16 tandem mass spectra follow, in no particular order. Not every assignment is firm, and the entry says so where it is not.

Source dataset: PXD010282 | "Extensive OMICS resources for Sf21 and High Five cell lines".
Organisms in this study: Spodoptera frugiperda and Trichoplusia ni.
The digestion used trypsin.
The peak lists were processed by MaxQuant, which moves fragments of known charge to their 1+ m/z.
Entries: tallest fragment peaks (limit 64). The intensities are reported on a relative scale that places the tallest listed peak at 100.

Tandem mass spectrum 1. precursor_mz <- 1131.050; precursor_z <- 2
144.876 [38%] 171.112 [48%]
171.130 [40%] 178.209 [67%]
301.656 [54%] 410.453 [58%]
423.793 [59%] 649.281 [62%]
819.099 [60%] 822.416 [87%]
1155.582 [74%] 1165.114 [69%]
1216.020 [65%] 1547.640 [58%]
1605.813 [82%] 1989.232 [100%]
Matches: {"AVATEANNSTFFSVSSSDLVSK": "60%", "another sequence or form": "40%"}
Marked peaks: 171.112: b2, 822.416: y8, 1155.582: y11

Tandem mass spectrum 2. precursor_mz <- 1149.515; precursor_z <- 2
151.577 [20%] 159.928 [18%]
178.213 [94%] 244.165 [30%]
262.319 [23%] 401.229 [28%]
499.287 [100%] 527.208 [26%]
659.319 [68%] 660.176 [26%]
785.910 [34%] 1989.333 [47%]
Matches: {"IIDC(cam)QYIDSDMWVC(cam)PASPK": "60%", "another sequence or form": "40%"}
Marked peaks: 244.165: y2, 499.287: y5, 659.319: y6

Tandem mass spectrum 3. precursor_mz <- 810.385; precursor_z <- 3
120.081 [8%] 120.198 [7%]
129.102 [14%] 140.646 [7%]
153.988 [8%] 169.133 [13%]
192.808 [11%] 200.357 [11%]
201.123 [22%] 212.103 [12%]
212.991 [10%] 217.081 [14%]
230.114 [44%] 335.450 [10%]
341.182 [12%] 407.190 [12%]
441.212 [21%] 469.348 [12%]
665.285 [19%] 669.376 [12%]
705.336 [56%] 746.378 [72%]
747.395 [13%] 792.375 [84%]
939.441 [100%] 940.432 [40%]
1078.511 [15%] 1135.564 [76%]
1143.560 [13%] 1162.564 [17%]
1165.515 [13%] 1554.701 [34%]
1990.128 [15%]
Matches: {"SEDPHVLNSVTDPVFSPSC(cam)SVR": "90%"}
Marked peaks: 120.081: immonium F, 201.123: internal-VT, 217.081: b2, 665.285: b6, 705.336: y6, 792.375: y7, 939.441: y8, 1078.511: b10, 1135.564: y10, 1162.564: y21-H2O^2

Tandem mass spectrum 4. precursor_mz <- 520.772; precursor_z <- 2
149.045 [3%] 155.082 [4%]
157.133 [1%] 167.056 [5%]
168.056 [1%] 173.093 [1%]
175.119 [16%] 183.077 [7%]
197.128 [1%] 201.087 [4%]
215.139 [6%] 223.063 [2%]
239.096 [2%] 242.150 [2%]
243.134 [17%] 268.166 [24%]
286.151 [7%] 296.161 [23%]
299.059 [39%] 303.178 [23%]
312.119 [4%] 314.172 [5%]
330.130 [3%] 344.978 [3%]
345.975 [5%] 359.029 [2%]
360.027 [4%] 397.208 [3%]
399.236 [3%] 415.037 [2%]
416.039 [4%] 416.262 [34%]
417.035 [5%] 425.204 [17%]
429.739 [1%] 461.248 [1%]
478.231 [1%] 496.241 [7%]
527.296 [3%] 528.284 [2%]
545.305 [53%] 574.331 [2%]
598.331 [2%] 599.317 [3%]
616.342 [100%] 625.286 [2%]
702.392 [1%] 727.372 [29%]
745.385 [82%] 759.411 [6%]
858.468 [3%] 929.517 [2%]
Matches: {"(pyro)-QAIEAEIQR": "99%"}
Marked peaks: 155.082: a2, 173.093: internal-EA-CO, 175.119: y1, 183.077: b2, 201.087: internal-EA, 215.139: internal-IE-CO, 242.150: internal-IQ, 243.134: internal-IE, 268.166: a3, 286.151: y2-NH3, 296.161: b3, 303.178: y2, 312.119: internal-EAE-H2O, 314.172: internal-AIE, 330.130: internal-EAE, 397.208: a4, 399.236: y3-NH3, 416.262: y3, 425.204: b4, 429.739: y7^2, 478.231: b5-H2O, 496.241: b5, 527.296: y4-H2O, 528.284: y4-NH3, 545.305: y4, 598.331: y5-H2O, 599.317: y5-NH3, 616.342: y5, 625.286: b6, 727.372: y6-H2O, 745.385: y6, 858.468: y7

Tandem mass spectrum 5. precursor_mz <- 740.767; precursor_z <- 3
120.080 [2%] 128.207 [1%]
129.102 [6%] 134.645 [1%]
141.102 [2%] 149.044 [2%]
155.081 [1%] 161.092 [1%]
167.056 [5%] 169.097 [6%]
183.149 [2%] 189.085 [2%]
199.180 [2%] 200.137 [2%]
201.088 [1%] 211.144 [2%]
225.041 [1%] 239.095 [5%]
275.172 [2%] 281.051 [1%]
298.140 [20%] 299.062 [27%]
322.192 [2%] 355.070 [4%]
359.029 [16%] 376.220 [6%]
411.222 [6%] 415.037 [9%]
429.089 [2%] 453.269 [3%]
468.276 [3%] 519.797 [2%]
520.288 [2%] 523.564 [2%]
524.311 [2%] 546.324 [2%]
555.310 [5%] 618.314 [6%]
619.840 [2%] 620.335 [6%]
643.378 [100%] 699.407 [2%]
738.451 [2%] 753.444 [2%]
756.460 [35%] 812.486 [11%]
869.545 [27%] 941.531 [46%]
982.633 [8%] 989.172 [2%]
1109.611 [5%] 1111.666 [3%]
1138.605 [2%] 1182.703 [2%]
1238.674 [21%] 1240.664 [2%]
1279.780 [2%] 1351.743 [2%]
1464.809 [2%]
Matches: {"TSTAKPLIEPAELLLPGLTGAK": "99%"}
Marked peaks: 129.102: y1-H2O, 141.102: internal-PA-CO, 155.081: internal-PG, 161.092: a2, 169.097: internal-PA, 183.149: internal-PL-CO, 189.085: b2, 200.137: y2-H2O, 201.088: internal-AE, 211.144: internal-PL, 275.172: y3, 298.140: internal-EPA, 322.192: y7^2, 376.220: y4, 411.222: internal-IEPA, 453.269: internal-PLIE, 519.797: b10^2, 524.311: internal-PAELL, 546.324: y6, 555.310: b11^2, 619.840: b12^2, 643.378: y7, 699.407: b7, 738.451: y8-H2O, 756.460: y8, 812.486: b8, 869.545: y9, 941.531: b9, 982.633: y10, 1109.611: b11, 1111.666: y11, 1182.703: y12, 1238.674: b12, 1279.780: y13, 1351.743: b13, 1464.809: b14

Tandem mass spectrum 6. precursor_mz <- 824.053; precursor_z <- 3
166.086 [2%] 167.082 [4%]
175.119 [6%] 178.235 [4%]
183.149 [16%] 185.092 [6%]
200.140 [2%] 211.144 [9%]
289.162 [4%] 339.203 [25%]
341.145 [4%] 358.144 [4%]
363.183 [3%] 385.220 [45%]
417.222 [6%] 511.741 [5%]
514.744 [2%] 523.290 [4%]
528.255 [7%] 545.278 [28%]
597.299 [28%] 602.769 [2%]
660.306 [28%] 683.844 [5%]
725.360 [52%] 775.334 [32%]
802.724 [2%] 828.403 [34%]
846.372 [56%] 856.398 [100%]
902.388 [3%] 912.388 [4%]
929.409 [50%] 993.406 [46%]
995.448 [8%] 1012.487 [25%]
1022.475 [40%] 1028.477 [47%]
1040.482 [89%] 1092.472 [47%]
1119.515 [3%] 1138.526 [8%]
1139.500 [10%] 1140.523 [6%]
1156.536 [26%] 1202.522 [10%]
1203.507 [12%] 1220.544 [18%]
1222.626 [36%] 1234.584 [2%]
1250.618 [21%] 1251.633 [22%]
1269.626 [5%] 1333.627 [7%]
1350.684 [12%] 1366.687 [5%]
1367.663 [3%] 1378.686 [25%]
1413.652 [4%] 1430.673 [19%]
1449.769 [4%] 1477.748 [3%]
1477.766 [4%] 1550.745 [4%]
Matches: {"RLDPDQMPSPIQVM(ox)ADDQQNR": "99%"}
Marked peaks: 167.082: internal-PS-H2O, 175.119: y1, 183.149: internal-PI-CO, 185.092: internal-PS, 211.144: internal-PI, 289.162: y2, 339.203: internal-PIQ, 341.145: internal-PDQ, 363.183: b6^2, 385.220: b3, 417.222: y3, 511.741: b9-H2O^2, 523.290: internal-PSPIQ, 528.255: y4-NH3, 545.278: y4, 597.299: b5, 660.306: y5, 725.360: b6, 775.334: y6, 802.724: p-CH4SO^3, 828.403: a7, 846.372: y7, 856.398: b7, 929.409: y8-CH4SO, 993.406: y8, 1012.487: a9, 1022.475: b9-H2O, 1028.477: y9-CH4SO, 1040.482: b9, 1092.472: y9, 1119.515: b10-H2O, 1156.536: y10-CH4SO, 1202.522: y10-H2O, 1203.507: y10-NH3, 1220.544: y10, 1222.626: a11, 1250.618: b11, 1269.626: y11-CH4SO, 1333.627: y11, 1350.684: a12, 1378.686: b12, 1413.652: y12-NH3, 1430.673: y12, 1477.748: b13

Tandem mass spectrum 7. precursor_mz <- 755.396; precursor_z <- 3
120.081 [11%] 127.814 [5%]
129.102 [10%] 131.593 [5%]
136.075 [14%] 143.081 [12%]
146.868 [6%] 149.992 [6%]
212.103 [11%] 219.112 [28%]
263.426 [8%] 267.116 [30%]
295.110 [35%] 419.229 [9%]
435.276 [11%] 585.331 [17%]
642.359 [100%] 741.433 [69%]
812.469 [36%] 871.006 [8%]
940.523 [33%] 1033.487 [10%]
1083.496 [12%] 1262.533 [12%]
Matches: {"YMVADKFVELQQAVGPELAR": "90%"}
Marked peaks: 120.081: immonium F, 136.075: immonium Y, 267.116: a2, 295.110: b2, 585.331: y5, 642.359: y6, 741.433: y7, 812.469: y8, 940.523: y9

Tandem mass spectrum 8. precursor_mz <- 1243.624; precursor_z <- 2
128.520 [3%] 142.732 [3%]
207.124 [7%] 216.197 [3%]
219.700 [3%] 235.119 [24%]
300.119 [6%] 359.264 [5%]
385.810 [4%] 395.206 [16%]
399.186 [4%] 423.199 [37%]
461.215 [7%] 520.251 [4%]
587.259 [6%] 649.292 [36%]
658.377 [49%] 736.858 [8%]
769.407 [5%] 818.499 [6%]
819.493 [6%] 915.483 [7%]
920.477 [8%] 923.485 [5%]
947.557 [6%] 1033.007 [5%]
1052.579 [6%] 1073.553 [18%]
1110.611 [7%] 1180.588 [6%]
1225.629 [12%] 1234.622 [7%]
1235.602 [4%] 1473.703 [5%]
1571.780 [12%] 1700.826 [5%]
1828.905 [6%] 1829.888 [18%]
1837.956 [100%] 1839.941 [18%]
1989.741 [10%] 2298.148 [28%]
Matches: {"TSPHPEPPSSEVNLVEQPSDVLK": "90%"}
Marked peaks: 207.124: internal-PH-CO, 235.119: internal-PH, 300.119: internal-PSD, 359.264: y3, 395.206: a4, 399.186: internal-PSDV, 423.199: b4, 461.215: internal-PHPE, 520.251: b5, 649.292: b6, 658.377: y6, 736.858: b14^2, 769.407: y7-NH3, 915.483: y8, 1110.611: y10-NH3, 1234.622: p-H2O^2, 1571.780: b15, 1700.826: b16, 1828.905: b17, 1837.956: y17, 2298.148: y21

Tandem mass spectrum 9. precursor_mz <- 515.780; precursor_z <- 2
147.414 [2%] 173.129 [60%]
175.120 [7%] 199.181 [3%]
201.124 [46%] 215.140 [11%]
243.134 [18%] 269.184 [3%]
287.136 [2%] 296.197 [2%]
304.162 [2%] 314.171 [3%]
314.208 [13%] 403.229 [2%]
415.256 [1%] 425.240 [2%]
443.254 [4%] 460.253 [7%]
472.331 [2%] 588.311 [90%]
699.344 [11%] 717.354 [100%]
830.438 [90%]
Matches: {"SLLEAGGVER": "99%"}
Marked peaks: 173.129: a2, 175.120: y1, 201.124: b2, 215.140: internal-LE-CO, 243.134: internal-LE, 287.136: y2-NH3, 296.197: b3-H2O, 304.162: y2, 314.171: internal-LEA, 314.208: b3, 403.229: y3, 415.256: a4, 425.240: b4-H2O, 443.254: b4, 460.253: y4, 588.311: y6, 699.344: y7-H2O, 717.354: y7, 830.438: y8

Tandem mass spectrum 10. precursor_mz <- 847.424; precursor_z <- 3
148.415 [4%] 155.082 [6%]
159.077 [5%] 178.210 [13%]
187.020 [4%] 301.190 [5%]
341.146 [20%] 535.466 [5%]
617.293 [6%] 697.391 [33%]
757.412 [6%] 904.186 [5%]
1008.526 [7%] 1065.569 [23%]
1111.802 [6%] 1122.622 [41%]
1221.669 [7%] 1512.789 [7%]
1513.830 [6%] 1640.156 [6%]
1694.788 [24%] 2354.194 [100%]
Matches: {"GEPGADGMQGKPGHVGPTGLPGLEGPK": "90%"}
Marked peaks: 155.082: internal-PG, 159.077: a2, 301.190: y3, 341.146: b4, 697.391: y7, 1122.622: y12, 1221.669: y13, 1512.789: y16, 2354.194: y25

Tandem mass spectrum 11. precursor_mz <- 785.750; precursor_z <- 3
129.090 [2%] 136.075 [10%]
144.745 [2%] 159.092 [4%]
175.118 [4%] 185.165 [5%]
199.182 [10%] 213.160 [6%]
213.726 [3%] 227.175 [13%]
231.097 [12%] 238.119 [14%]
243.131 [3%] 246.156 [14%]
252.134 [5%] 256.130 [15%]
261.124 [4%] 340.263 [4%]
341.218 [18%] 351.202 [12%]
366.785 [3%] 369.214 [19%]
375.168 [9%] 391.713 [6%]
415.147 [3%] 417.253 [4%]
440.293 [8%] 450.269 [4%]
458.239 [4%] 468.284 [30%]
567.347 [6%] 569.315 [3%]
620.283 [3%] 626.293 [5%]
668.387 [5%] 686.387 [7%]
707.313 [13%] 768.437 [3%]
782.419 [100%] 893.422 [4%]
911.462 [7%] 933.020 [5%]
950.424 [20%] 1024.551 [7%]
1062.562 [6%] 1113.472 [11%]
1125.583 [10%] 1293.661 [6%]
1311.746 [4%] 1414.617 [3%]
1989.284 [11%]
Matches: {"LLLYGQPYNPATLEPVQPDAR": "99%"}
Marked peaks: 136.075: immonium Y, 175.118: y1, 199.182: a2, 227.175: b2, 246.156: y2, 261.124: internal-PY, 340.263: b3, 375.168: internal-PYN, 391.713: y7^2, 458.239: y4, 768.437: b7-NH3, 782.419: y7, 911.462: y8, 1024.551: y9, 1062.562: b9, 1125.583: y10, 1293.661: y12

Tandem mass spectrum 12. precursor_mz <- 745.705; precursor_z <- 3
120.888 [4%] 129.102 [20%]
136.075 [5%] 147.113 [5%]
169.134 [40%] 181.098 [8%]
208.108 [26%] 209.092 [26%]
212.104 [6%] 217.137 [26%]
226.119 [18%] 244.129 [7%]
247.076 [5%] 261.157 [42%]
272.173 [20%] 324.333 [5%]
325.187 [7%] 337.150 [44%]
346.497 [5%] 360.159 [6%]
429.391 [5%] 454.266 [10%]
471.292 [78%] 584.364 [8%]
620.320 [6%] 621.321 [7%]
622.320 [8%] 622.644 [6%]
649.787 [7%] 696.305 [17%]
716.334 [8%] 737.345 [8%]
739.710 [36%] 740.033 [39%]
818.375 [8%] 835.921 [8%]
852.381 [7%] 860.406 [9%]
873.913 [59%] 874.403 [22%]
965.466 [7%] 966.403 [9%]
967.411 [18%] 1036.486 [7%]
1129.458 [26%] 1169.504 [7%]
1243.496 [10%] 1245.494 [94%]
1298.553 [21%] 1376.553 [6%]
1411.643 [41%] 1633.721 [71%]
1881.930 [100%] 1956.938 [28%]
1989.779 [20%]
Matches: {"QPQPNNQESRDDIELPLNK": "90%"}
Marked peaks: 129.102: y1-H2O, 147.113: y1, 208.108: b2-H2O, 209.092: b2-NH3, 212.104: internal-PN, 226.119: b2, 244.129: y2-NH3, 261.157: y2, 325.187: internal-PLN, 337.150: b3-NH3, 454.266: y4-NH3, 471.292: y4, 696.305: b12-H2O^2, 740.033: p-NH3^3, 835.921: y14^2, 873.913: b15-H2O^2, 874.403: b15-NH3^2, 1036.486: b18-NH3^2, 1633.721: b14-H2O, 1881.930: y16, 1956.938: b17-H2O

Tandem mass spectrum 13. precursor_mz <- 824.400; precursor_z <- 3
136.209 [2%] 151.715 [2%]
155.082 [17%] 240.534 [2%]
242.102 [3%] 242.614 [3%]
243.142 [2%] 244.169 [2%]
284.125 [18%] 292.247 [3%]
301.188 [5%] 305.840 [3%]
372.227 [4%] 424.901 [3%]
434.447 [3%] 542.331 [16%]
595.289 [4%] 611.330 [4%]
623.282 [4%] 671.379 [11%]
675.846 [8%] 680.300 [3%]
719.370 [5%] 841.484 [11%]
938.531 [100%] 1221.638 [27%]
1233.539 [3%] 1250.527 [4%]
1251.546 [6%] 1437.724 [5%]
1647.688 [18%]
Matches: {"GDLGPMGPPGGQGEPGEPGIEGLAGPK": "90%"}
Marked peaks: 155.082: internal-GP, 244.169: y2, 284.125: internal-GEP, 301.188: y3, 372.227: y4, 542.331: y6, 611.330: y13^2, 671.379: y7, 675.846: y14^2, 841.484: y9, 938.531: y10, 1221.638: y13, 1233.539: b14-NH3, 1250.527: b14

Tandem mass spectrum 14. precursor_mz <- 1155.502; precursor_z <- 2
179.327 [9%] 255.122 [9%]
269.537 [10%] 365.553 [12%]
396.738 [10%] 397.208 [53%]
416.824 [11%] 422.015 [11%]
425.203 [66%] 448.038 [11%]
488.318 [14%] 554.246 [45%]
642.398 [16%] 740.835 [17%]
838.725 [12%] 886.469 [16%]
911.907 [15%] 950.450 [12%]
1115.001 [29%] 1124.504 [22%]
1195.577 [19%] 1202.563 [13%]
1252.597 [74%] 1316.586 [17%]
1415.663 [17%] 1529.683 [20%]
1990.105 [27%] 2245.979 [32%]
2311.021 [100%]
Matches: {"(pyro)-QEAIEYNYGGHDEDM(ox)ALTVR": "90%"}
Marked peaks: 397.208: a4, 425.203: b4, 488.318: y4, 554.246: b5, 950.450: y8, 1252.597: y12-CH4SO, 1316.586: y12

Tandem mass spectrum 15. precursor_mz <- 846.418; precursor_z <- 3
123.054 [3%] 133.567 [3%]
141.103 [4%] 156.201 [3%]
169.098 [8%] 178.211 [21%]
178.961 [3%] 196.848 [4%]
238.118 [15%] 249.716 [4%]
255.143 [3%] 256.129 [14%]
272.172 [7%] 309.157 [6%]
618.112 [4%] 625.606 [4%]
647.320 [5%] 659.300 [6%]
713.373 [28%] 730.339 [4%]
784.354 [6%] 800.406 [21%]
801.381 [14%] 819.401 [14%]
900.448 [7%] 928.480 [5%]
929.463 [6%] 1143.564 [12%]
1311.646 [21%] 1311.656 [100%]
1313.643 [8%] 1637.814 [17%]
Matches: {"QEATSAAAAVPASAPASQQSPAC(cam)LPR": "90%"}
Marked peaks: 141.103: internal-PA-CO, 169.098: internal-PA, 238.118: internal-PAS-H2O, 255.143: y2-NH3, 256.129: internal-PAS, 272.172: y2, 647.320: y12-H2O^2, 659.300: b7, 713.373: y6, 730.339: b8, 784.354: b9-NH3, 800.406: y7, 801.381: b9, 819.401: y16^2, 900.448: b10, 928.480: y8, 1143.564: y10, 1311.646: y12, 1637.814: y16

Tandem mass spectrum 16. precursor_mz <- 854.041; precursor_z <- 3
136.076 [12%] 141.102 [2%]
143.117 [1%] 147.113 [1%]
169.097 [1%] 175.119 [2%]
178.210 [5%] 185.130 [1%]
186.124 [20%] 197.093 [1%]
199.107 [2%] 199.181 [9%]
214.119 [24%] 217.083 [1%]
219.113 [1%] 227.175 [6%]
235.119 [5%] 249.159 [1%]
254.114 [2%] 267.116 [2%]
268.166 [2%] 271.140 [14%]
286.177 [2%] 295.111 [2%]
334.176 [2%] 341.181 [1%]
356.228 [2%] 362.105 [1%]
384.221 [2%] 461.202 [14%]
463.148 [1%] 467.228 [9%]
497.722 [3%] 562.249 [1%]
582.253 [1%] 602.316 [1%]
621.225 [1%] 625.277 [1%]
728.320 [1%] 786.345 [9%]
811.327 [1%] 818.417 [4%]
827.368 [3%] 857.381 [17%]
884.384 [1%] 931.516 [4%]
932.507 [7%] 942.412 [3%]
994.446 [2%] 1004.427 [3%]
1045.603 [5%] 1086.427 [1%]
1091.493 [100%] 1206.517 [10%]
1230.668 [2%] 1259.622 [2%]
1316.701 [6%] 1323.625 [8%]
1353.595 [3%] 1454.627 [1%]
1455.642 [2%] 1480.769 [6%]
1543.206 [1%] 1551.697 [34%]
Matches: {"NVGLYMDDTPTFDPHAGFDYER": "99%"}
Marked peaks: 136.076: immonium Y, 175.119: y1, 186.124: a2, 197.093: b2-NH3, 199.107: internal-TP, 214.119: b2, 217.083: internal-DT, 235.119: internal-PH, 254.114: b3-NH3, 267.116: internal-YM-CO, 271.140: b3, 295.111: internal-YM, 334.176: internal-GLY, 356.228: a4, 362.105: internal-MDD, 384.221: b4, 461.202: internal-PTFD, 463.148: internal-MDDT, 467.228: y3, 497.722: y8^2, 582.253: y4, 625.277: internal-PHAGFD, 786.345: y6, 857.381: y7, 884.384: y15^2, 994.446: y8, 1091.493: y9, 1206.517: y10, 1353.595: y11, 1454.627: y12, 1455.642: y12 isotope, 1551.697: y13